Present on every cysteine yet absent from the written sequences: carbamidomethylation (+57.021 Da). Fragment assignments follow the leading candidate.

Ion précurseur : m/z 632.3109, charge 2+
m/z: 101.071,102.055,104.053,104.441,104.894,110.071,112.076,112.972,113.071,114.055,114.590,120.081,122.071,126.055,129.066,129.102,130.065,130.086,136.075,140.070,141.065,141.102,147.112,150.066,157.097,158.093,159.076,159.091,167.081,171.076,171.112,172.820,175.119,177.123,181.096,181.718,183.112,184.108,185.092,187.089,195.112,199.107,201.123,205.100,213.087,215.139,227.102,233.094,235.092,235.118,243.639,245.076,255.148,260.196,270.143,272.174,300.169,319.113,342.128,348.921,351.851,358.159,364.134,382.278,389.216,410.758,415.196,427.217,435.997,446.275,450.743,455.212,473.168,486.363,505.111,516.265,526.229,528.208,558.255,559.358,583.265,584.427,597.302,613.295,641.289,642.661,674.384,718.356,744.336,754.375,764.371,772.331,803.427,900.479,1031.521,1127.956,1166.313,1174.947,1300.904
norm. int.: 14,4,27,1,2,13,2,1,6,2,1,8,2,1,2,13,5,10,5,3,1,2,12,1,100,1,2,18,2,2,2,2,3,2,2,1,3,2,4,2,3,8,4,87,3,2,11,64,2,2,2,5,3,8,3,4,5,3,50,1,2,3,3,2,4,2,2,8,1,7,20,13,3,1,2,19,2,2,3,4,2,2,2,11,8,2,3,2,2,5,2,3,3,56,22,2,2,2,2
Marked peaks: [(102.06, "imm E"), (104.05, "imm M"), (129.10, "y1-H2O"), (130.09, "y1-NH3"), (147.11, "y1"), (159.09, "imm W"), (199.11, "PE-CO internal"), (205.10, "a2"), (227.10, "PE internal"), (233.09, "b2"), (245.08, "ED internal"), (260.20, "y2"), (272.17, "LW-CO internal"), (300.17, "LW internal"), (342.13, "PED internal"), (358.16, "EDL internal"), (364.13, "b3"), (415.20, "DLW internal"), (446.28, "y3"), (450.74, "y7++"), (455.21, "PEDL internal"), (473.17, "MPED internal"), (516.27, "y8++"), (559.36, "y4"), (641.29, "PEDLW internal"), (674.38, "y5"), (754.38, "PEDLWL internal"), (803.43, "y6"), (900.48, "y7"), (1031.52, "y8")]
Top candidate: TMMPEDLWLK 99%
Monoisotopic mass: 1262.6039 Da | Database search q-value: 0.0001 | Protein's organism: Brugia malayi | Observed mass: 1262.607 Da

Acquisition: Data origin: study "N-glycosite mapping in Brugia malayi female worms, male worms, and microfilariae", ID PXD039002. Origin (species): Brugia malayi. The sample: material: whole worms; time: adult male; treatment: PNGase F deglycosylation in 18O water; extract: total tryptic peptides (no enrichment). The digest was prepared with trypsin. For these measurements the instrument was Q Exactive.